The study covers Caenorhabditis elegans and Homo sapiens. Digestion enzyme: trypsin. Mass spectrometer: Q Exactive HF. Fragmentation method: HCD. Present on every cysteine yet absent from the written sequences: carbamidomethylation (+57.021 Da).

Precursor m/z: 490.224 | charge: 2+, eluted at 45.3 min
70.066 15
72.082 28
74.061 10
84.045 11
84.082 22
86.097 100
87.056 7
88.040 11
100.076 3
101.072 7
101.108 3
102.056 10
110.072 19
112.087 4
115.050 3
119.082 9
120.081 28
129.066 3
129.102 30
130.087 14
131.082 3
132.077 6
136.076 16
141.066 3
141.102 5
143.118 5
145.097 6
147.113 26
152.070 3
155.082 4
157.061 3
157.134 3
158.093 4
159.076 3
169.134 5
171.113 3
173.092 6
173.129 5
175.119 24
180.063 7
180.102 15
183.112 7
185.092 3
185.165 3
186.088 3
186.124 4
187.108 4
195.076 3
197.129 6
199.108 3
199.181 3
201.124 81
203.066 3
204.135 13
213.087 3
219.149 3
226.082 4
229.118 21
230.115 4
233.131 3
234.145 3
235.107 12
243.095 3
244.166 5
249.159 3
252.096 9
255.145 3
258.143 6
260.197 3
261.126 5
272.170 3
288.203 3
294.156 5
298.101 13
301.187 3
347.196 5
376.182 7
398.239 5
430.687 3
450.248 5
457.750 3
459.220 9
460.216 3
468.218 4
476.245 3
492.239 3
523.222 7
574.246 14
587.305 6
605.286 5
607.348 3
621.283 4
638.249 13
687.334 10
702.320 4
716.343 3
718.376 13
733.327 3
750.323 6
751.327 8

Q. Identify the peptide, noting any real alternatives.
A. {"DLIDM[+15.9949]GDGK": "99%"}

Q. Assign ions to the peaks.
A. immonium K-NH3 at 84.08, immonium L/I at 86.10, a1 at 88.04, immonium K at 101.11, y1-H2O at 129.10, y1-NH3 at 130.09, y1 at 147.11, y2-H2O at 186.12, y2-NH3 at 187.11, a2 at 201.12, y2 at 204.14, b2 at 229.12, y4 at 376.18, y5-CH4SO at 459.22, y5 at 523.22, y6-CH4SO at 574.25, y6 at 638.25, y7-CH4SO at 687.33, y7-H2O at 733.33, y7 at 751.33

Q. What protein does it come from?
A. TOM1-like protein 2 (tmyb-1, Q95QX5, Caenorhabditis elegans), residues 350 to 358 (other genes whose proteins hold it: 1).

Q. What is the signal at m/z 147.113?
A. m/z 147.113 is due to y1, that is, the last residue (K), charge 1+.

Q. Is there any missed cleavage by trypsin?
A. No missed cleavages.